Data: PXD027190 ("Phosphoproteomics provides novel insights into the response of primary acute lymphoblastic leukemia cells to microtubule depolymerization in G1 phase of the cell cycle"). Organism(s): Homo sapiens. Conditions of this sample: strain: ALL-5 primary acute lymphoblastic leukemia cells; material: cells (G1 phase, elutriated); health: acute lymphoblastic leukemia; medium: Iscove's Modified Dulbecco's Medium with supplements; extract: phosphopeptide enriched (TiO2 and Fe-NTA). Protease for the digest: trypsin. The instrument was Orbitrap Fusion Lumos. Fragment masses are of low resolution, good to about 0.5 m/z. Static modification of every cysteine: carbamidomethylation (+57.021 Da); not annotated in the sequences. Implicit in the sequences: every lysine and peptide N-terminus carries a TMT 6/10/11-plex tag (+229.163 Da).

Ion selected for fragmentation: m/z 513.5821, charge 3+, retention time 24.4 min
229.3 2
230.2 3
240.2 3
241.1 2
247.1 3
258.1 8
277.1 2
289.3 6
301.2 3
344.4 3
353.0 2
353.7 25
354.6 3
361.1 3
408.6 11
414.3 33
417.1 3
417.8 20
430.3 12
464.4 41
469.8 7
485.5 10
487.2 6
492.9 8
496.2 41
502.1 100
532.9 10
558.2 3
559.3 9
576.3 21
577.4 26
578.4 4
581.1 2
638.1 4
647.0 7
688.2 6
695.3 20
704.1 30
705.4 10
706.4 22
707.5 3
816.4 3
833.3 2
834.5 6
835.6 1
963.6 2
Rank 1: SEM(ox)QLQSEADR (0.90)
Chemical formula: C58[13C]4H104N17[15N]O25S
Precursor error: -0.0 ppm
Share of listed intensity explained: 19%
Backbone bonds with an ion: 2 of 10
Order not shown by the fragments: S1-L5, S7-R11
Fragment assignments: 408.6 (b5-H2O++); 417.8 (b5++); 559.3 (y5-H2O); 576.3 (b3-NH3); 577.4 (y5); 578.4 (y5 isotope); 816.4 (b5-H2O); 834.5 (b5); 835.6 (b5 isotope)